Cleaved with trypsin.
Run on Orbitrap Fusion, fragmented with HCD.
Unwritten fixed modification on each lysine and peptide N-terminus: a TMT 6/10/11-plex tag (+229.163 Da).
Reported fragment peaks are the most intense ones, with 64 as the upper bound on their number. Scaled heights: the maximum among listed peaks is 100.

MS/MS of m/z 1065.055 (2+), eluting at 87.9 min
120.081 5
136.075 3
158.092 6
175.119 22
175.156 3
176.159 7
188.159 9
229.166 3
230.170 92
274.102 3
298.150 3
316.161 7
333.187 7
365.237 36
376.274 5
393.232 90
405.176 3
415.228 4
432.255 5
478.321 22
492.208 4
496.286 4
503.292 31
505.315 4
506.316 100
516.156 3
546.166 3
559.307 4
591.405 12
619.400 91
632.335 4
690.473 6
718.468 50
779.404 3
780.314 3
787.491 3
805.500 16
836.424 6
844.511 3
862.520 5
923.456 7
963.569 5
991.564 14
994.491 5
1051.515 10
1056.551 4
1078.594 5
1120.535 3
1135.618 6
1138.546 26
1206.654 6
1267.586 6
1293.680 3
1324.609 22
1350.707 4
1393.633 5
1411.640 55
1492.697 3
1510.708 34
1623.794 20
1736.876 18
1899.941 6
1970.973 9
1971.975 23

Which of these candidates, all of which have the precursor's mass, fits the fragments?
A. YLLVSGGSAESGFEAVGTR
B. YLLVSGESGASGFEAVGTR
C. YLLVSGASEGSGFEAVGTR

YLLVSGESGASGFEAVGTR (B).

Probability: 0.99
Peak assignments: 120.081 -> imm F, 136.075 -> imm Y, 158.092 -> y1-NH3, 175.119 -> y1, 230.170 -> intact tag, 274.102 -> internal SGE, 316.161 -> y3-NH3, 333.187 -> y3, 365.237 -> a1, 393.232 -> b1, 405.176 -> internal GFEA, 415.228 -> y4-NH3, 432.255 -> y4, 478.321 -> a2, 503.292 -> y5, 506.316 -> b2, 591.405 -> a3, 619.400 -> b3, 632.335 -> y6, 690.473 -> a4, 718.468 -> b4, 779.404 -> y7, 787.491 -> b5-H2O, 805.500 -> b5, 836.424 -> y8, 844.511 -> b6-H2O, 862.520 -> b6, 923.456 -> y9, 963.569 -> a7, 991.564 -> b7, 994.491 -> y10, 1051.515 -> y11, 1056.551 -> prec-NH3++, 1078.594 -> b8, 1120.535 -> y12-H2O, 1135.618 -> b9, 1138.546 -> y12, 1206.654 -> b10, 1267.586 -> y13, 1293.680 -> b11, 1324.609 -> y14, 1350.707 -> b12, 1393.633 -> y15-H2O, 1411.640 -> y15, 1492.697 -> y16-H2O, 1510.708 -> y16, 1623.794 -> y17, 1736.876 -> y18